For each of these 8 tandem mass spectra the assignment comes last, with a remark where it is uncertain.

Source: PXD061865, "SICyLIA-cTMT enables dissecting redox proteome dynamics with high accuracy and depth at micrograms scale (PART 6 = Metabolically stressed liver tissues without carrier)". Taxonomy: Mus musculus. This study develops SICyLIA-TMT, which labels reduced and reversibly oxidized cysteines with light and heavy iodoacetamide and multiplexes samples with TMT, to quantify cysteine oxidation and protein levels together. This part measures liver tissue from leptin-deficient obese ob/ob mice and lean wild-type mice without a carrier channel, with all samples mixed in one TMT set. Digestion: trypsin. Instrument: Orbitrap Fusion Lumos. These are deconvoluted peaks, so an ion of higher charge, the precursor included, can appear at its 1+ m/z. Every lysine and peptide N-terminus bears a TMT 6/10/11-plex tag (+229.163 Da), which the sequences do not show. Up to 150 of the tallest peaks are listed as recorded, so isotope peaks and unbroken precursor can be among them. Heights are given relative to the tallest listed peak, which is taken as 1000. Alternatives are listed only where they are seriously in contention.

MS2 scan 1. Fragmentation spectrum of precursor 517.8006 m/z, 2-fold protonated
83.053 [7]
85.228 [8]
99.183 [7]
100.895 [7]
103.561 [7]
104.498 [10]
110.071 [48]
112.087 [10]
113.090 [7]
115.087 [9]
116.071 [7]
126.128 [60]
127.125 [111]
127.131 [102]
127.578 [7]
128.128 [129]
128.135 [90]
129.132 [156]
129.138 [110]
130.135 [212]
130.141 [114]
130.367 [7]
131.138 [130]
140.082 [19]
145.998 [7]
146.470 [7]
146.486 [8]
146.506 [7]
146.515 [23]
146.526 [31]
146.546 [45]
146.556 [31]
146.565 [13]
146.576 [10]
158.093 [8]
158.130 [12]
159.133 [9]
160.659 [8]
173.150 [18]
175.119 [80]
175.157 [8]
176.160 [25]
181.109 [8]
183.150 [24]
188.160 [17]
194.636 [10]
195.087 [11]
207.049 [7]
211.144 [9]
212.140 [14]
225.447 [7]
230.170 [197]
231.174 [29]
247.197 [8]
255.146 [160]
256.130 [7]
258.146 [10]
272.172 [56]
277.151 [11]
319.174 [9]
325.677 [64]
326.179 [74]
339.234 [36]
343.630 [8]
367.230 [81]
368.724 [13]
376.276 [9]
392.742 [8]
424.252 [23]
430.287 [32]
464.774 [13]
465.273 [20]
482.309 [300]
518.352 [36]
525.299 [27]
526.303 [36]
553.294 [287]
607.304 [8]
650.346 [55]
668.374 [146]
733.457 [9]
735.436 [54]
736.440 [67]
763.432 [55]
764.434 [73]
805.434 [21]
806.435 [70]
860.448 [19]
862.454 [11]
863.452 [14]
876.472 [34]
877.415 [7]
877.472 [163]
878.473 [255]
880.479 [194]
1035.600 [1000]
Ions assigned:
  175.12 y_1
  272.17 y_2
  482.31 y_4
  668.37 y_6
  367.23 b_1
  424.25 b_2
  553.29 b_3
  650.35 b_4
  325.68 b_4(2+)
  763.43 b_5
  158.09 y_1-17
  255.15 y_2-17
  326.18 y_6-17(2+)
  339.23 a_1
  525.30 a_3
  735.44 a_5
  110.07 Imm-H
  112.09 Imm-R-17
  230.17 cleaved tag
  126.13 reporter ion
  127.13 reporter ion
  127.13 reporter ion
  128.13 reporter ion
  128.14 reporter ion
  129.13 reporter ion
  129.14 reporter ion
  130.14 reporter ion
  130.14 reporter ion
  131.14 reporter ion
  231.17 cleaved tag M+1
Peptide matches: {"HGQ(+0.98)PIPR": "99%"}
Matched intensity: 53%
Observed mass: 1033.587 Da

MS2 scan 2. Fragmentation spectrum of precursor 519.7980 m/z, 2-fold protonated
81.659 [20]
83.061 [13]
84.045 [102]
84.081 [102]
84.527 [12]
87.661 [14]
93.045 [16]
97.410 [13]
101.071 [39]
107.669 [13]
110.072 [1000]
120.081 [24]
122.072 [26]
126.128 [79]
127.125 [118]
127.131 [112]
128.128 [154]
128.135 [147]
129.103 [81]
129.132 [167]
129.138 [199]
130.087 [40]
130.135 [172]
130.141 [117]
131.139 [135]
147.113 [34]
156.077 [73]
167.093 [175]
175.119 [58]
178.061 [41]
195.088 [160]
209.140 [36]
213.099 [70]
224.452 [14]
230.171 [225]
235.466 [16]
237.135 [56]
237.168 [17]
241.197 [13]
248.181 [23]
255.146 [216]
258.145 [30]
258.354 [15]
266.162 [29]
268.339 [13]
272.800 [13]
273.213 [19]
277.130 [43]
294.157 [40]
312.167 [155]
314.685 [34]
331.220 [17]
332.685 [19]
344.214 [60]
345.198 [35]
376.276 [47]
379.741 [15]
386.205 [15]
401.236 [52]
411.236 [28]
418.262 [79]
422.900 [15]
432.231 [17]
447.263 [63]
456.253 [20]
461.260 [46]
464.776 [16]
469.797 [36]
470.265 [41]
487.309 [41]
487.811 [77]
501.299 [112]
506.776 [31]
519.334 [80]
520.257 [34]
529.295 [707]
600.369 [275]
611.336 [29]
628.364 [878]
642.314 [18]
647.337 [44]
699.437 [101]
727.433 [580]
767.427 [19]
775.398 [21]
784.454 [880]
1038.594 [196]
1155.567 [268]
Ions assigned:
  255.15 y_2
  312.17 y_3
  411.24 y_4
  344.21 b_1
  401.24 b_2
  529.30 b_3
  628.36 b_4
  727.43 b_5
  784.45 b_6
  461.26 b_7(2+)
  237.14 y_2-18
  294.16 y_3-18
  611.34 b_4-17
  767.43 b_6-17
  501.30 a_3
  600.37 a_4
  699.44 a_5
  1038.59 precursor
  167.09 internal GH-28
  195.09 internal GH
  84.05 Imm-Q-17
  101.07 Imm-Q
  110.07 Imm-H
  230.17 cleaved tag
  126.13 reporter ion
  127.13 reporter ion
  127.13 reporter ion
  128.13 reporter ion
  128.14 reporter ion
  129.13 reporter ion
  129.14 reporter ion
  130.14 reporter ion
  130.14 reporter ion
  131.14 reporter ion
Peptide matches: {"NGQVVGHV": "99%"}
Matched intensity: 79%
Observed mass: 1037.581 Da

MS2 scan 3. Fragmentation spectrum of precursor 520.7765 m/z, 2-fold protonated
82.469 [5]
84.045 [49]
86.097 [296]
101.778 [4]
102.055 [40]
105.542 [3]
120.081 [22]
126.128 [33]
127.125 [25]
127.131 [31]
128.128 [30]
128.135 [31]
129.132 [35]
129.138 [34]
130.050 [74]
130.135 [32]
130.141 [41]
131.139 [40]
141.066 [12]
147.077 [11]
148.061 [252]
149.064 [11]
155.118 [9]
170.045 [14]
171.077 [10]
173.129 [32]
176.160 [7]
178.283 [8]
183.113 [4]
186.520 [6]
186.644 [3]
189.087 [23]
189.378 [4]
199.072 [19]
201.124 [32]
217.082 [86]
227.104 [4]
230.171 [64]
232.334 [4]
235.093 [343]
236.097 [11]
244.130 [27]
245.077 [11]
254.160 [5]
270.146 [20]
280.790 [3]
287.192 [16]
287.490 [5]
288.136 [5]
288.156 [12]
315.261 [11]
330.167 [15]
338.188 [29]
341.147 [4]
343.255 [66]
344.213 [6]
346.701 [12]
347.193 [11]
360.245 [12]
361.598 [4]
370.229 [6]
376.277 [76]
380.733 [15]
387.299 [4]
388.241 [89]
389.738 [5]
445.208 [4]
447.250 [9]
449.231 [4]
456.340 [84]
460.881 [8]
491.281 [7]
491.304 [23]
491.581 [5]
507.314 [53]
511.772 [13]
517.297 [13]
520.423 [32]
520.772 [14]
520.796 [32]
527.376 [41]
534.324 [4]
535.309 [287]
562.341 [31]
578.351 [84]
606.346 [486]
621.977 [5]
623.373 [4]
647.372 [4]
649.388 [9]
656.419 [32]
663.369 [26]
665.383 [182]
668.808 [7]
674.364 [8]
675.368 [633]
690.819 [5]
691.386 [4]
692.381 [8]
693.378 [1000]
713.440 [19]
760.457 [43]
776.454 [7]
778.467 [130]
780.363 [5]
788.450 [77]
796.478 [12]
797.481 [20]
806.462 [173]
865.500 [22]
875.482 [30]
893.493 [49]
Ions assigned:
  148.06 y_1
  235.09 y_2
  287.19 b_1
  388.24 b_2
  535.31 b_3
  606.35 b_4
  693.38 b_5
  806.46 b_6
  893.49 b_7
  130.05 y_1-18
  217.08 y_2-18
  330.17 y_3-18
  370.23 b_2-18
  517.30 b_3-18
  675.37 b_5-18
  788.45 b_6-18
  875.48 b_7-18
  360.25 a_2
  507.31 a_3
  578.35 a_4
  665.38 a_5
  778.47 a_6
  865.50 a_7
  511.77 precursor-18(2+)
  173.13 internal SL-28
  183.11 internal SL-18
  201.12 internal SL
  270.15 internal SLS-18
  288.16 internal SLS
  84.05 Imm-E-18
  86.10 Imm-L/I
  102.06 Imm-E
  120.08 Imm-F
  230.17 cleaved tag
  126.13 reporter ion
  127.13 reporter ion
  127.13 reporter ion
  128.13 reporter ion
  128.14 reporter ion
  129.13 reporter ion
  129.14 reporter ion
  130.14 reporter ion
  130.14 reporter ion
  131.14 reporter ion
  149.06 y_1 M+1
  236.10 y_2 M+1
Peptide matches: {"GTFASLSE": "99%"}
Matched intensity: 84%
Observed mass: 1039.538 Da

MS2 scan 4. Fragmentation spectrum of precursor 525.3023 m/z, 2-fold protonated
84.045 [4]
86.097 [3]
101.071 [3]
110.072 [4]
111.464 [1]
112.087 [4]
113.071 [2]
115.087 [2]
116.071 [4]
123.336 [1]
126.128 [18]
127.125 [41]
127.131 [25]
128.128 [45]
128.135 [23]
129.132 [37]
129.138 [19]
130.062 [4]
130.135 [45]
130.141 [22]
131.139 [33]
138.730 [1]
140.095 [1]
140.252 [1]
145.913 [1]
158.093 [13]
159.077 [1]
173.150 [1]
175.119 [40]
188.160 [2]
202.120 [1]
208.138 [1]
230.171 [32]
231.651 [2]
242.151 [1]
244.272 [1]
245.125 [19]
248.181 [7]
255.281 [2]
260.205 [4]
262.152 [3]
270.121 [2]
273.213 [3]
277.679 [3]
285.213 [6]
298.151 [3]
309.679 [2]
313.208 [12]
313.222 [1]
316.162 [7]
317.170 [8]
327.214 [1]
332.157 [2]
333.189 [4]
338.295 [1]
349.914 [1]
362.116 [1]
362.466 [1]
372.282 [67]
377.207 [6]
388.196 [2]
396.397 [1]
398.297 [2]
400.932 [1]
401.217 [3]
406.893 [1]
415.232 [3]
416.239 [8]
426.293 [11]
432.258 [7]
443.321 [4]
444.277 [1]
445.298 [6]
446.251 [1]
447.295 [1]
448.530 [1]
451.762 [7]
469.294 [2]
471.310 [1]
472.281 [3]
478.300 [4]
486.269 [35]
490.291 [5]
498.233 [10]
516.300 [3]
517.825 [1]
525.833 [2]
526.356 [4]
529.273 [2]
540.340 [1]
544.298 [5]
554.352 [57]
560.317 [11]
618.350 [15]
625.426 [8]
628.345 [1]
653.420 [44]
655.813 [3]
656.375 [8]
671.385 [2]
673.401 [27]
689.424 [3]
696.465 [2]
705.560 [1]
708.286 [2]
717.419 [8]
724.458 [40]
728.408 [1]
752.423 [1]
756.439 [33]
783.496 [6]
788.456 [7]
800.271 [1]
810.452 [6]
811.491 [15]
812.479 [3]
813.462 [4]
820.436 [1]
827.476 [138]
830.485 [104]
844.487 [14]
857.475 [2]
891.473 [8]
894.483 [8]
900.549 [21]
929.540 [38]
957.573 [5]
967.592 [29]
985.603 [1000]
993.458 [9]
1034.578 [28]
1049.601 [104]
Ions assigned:
  175.12 y_1
  432.26 y_4
  560.32 y_5
  673.40 y_6
  377.21 b_1
  490.29 b_2
  618.35 b_3
  158.09 y_1-17
  327.21 y_3-18
  415.23 y_4-17
  656.38 y_6-17
  426.29 b_2-64
  472.28 b_2-18
  554.35 b_3-64
  811.49 b_6-64
  857.48 b_6-18
  516.30 precursor-18(2+)
  1049.60 precursor
  84.05 Imm-Q-17
  86.10 Imm-L/I
  101.07 Imm-Q
  112.09 Imm-R-17
  230.17 cleaved tag
  126.13 reporter ion
  127.13 reporter ion
  127.13 reporter ion
  128.13 reporter ion
  128.14 reporter ion
  129.13 reporter ion
  129.14 reporter ion
  130.14 reporter ion
  130.14 reporter ion
  131.14 reporter ion
Peptide matches: {"M(+15.99)LQSLGR": "35%", "M(+15.99)IQVASR": "25%", "M(+15.99)LQVASR": "25%", "something else": "15%"}
Observed mass: 1048.590 Da

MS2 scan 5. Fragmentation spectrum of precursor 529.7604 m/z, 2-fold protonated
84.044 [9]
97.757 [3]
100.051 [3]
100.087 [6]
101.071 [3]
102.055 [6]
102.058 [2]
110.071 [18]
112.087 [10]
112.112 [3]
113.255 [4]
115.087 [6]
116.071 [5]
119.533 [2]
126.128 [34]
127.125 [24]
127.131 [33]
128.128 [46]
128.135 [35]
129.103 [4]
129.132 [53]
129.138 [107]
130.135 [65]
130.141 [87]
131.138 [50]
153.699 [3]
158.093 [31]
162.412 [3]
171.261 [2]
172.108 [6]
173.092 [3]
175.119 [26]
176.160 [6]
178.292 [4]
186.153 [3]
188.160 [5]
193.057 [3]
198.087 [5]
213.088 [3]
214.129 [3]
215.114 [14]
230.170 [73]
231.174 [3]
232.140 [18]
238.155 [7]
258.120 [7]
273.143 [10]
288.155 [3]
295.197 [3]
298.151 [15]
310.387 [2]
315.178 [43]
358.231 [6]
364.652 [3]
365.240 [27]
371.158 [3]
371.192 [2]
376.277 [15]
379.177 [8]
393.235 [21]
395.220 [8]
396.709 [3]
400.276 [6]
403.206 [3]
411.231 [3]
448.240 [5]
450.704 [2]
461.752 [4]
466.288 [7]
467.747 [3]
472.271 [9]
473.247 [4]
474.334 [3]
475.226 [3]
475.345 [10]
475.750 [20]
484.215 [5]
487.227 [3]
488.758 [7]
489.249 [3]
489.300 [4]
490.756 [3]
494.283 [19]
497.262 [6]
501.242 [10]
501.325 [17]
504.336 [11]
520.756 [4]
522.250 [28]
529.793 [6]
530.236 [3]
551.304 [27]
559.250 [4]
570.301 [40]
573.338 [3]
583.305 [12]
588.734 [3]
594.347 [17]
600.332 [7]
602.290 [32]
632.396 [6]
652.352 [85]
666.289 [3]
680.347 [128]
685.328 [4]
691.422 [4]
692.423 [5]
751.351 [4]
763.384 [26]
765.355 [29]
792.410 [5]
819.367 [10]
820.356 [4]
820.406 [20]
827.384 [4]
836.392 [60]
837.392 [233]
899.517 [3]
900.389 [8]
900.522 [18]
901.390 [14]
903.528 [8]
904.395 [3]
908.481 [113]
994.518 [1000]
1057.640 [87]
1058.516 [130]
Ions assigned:
  175.12 y_1
  232.14 y_2
  379.18 y_3
  666.29 y_6
  393.24 b_1
  494.28 b_2
  551.30 b_3
  680.35 b_4
  827.38 b_5
  158.09 y_1-17
  214.13 y_2-18
  215.11 y_2-17
  315.18 y_3-64
  501.24 y_5-64
  602.29 y_6-64
  763.38 b_5-64
  820.41 b_6-64
  365.24 a_1
  466.29 a_2
  652.35 a_4
  520.76 precursor-18(2+)
  1058.52 precursor
  84.04 Imm-E-18
  102.06 Imm-E
  112.09 Imm-R-17
  230.17 cleaved tag
  126.13 reporter ion
  127.13 reporter ion
  127.13 reporter ion
  128.13 reporter ion
  128.14 reporter ion
  129.13 reporter ion
  129.14 reporter ion
  130.14 reporter ion
  130.14 reporter ion
  131.14 reporter ion
  231.17 cleaved tag M+1
Peptide matches: {"YTGEM(+15.99)GR": "90%"}
Matched intensity: 39%
Observed mass: 1057.506 Da

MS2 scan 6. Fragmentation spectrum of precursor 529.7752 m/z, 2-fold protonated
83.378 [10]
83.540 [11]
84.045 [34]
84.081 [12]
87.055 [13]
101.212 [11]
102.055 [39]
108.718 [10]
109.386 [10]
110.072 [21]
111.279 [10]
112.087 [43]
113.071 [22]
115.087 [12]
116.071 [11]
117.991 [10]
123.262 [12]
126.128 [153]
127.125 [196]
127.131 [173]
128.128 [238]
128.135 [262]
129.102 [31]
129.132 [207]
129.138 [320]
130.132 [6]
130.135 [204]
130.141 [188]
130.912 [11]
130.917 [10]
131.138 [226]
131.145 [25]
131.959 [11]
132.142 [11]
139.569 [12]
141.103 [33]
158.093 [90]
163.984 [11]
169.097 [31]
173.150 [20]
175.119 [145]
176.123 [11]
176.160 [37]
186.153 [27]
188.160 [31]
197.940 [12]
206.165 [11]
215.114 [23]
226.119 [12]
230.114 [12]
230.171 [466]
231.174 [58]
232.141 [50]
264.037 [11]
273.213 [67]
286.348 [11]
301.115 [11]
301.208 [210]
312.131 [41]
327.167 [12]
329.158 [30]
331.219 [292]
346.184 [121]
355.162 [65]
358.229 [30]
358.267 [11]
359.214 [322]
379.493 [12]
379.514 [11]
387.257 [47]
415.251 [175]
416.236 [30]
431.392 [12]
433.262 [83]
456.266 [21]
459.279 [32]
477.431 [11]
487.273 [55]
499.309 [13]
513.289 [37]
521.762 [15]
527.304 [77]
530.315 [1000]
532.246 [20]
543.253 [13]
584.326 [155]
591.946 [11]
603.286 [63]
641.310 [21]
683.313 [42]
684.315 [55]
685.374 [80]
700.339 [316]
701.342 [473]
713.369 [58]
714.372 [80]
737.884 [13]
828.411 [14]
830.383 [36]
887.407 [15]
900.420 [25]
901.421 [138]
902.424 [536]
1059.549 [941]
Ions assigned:
  175.12 y_1
  232.14 y_2
  346.18 y_3
  532.25 y_5
  603.29 y_6
  700.34 y_7
  359.21 b_1
  456.27 b_2
  527.30 b_3
  584.33 b_4
  713.37 b_5
  158.09 y_1-17
  215.11 y_2-17
  329.16 y_3-17
  683.31 y_7-17
  331.22 a_1
  499.31 a_3
  685.37 a_5
  226.12 internal PAG
  301.12 internal GEN
  355.16 internal PAGE
  84.05 Imm-E-18
  87.06 Imm-N
  102.06 Imm-E
  112.09 Imm-R-17
  230.17 cleaved tag
  126.13 reporter ion
  127.13 reporter ion
  127.13 reporter ion
  128.13 reporter ion
  128.14 reporter ion
  129.13 reporter ion
  129.14 reporter ion
  130.13 reporter ion
  130.14 reporter ion
  130.14 reporter ion
  131.14 reporter ion
  131.15 reporter ion
  132.14 reporter ion M+1
  176.12 y_1 M+1
  231.17 cleaved tag M+1
Peptide matches: {"EPAGENGR": "99%"}
Matched intensity: 51%
Observed mass: 1057.536 Da

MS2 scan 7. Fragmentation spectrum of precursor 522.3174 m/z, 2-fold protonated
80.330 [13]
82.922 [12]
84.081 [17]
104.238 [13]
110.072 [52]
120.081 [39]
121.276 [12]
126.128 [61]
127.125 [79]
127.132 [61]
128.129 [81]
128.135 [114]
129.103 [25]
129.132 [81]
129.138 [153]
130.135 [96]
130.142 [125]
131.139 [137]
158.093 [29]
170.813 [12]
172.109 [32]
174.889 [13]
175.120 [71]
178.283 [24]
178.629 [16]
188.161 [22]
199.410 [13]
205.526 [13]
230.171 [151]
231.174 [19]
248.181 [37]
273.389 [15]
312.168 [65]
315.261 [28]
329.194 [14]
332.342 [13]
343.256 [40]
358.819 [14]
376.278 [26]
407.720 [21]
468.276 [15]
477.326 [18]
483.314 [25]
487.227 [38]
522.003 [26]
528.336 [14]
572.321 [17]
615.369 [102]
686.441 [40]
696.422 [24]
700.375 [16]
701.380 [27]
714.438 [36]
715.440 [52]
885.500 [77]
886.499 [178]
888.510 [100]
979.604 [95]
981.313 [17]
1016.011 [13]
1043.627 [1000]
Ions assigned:
  175.12 y_1
  329.19 y_3
  572.32 y_6
  700.38 y_7
  343.26 b_1
  528.34 b_3
  615.37 b_4
  714.44 b_5
  158.09 y_1-17
  312.17 y_3-17
  696.42 b_5-18
  315.26 a_1
  686.44 a_5
  230.17 cleaved tag
  126.13 reporter ion
  127.13 reporter ion
  127.13 reporter ion
  128.13 reporter ion
  128.14 reporter ion
  129.13 reporter ion
  129.14 reporter ion
  130.14 reporter ion
  130.14 reporter ion
  131.14 reporter ion
  231.17 cleaved tag M+1
  701.38 y_7 M+1
  715.44 b_5 M+1
Peptide matches: {"LQGSVPGR isolated at M+1": "99%"}
Matched intensity: 46%
Observed mass: 1042.620 Da (M+1 peak)

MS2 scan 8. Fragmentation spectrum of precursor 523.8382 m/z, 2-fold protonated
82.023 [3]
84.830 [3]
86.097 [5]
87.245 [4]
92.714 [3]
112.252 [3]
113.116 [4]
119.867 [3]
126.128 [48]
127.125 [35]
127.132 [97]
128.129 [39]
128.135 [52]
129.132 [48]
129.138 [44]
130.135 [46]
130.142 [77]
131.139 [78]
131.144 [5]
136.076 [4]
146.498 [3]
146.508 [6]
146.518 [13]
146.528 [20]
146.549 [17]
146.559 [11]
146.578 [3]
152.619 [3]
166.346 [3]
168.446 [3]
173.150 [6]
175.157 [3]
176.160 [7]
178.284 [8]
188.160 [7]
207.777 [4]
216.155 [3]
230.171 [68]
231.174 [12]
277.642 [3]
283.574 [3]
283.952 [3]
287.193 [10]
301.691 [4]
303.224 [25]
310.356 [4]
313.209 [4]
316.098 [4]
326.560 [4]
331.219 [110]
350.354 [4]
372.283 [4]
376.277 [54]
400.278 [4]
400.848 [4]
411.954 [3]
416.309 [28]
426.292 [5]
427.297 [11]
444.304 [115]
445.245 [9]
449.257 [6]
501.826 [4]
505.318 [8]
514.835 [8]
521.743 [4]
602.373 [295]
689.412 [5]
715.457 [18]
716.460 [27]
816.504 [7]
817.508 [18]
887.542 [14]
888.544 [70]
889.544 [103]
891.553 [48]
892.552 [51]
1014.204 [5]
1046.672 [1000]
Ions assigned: nothing assigned
Peptide matches: unidentified
Observed mass: 1045.662 Da